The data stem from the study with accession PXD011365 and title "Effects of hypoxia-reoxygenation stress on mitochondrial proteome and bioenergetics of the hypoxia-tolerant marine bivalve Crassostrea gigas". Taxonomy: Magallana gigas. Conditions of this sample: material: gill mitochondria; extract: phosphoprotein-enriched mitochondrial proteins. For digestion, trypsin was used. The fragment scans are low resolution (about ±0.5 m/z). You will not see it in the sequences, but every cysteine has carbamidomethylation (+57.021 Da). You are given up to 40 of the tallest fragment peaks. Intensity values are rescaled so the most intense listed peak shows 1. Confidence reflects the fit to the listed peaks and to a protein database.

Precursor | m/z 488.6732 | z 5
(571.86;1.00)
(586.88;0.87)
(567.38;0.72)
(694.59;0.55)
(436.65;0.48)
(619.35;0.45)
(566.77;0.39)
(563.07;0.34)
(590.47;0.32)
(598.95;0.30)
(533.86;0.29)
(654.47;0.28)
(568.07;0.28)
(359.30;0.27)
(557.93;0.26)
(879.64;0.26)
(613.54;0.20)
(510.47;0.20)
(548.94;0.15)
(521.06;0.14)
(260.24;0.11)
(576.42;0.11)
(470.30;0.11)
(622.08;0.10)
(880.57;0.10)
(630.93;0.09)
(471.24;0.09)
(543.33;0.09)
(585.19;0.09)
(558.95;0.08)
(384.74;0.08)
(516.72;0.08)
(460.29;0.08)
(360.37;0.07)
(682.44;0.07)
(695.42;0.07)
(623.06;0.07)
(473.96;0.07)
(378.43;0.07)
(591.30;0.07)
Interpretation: GVGPEKDHVFLQLSHLPPEVLK
Estimated confidence: almost certain
Mods: none | Elemental formula: C113H179N29O31 | Calculated mass: 2438.3322 Da | Precursor error: -1.0 ppm | Explained intensity: 42% | Bond coverage: 9 of 21 | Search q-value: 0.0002 | Precursor neutral mass: 2438.330 Da | Stretches of unproven order: G1-V9, S14-L16, P18-E19, L21-K22
Labelled peaks: 260.24 is y(2), 359.30 is y(3), 585.19 is y(5), 682.44 is y(6), 510.47 is y(9)²⁺, 566.77 is y(10)²⁺, 630.93 is y(11)²⁺, 460.29 is b(9)²⁺, 533.86 is b(10)²⁺, 590.47 is b(11)²⁺, 654.47 is b(12)²⁺, 436.65 is b(12)³⁺, 619.35 is b(17)³⁺, 694.59 is b(19)³⁺, 470.30 is y(4)-H2O, 622.08 is y(11)-H2O²⁺, 360.37 is y(3) isotope